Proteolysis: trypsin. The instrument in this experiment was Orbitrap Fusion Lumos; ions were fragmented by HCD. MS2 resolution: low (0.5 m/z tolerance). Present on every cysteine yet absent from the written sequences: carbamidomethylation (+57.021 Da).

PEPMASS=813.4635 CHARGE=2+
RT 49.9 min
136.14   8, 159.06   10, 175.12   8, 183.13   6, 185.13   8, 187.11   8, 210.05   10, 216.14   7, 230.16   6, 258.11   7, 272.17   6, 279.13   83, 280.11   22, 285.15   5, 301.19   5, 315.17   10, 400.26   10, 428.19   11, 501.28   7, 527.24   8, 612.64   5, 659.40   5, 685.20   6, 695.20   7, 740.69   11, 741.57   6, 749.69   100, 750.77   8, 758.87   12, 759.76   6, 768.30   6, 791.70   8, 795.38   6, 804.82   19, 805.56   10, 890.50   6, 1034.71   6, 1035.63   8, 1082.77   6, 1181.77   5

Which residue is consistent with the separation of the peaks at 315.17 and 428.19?
The residue matching the gap of 113.02 is leucine or isoleucine (L/I), residue mass 113.08.

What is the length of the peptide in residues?
14 residues in total.

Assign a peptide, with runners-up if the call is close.
PCGIVLVETRPTRK
Estimated confidence: 99%
Other contenders: -

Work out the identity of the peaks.
740.69: b13(2+), 428.19: b4, 400.26: a4, 315.17: b3, 527.24: b5, 501.28: y4, 258.11: b2, 230.16: a2, 1082.77: y9-NH3, 285.15: y2-H2O, 1181.77: y10-NH3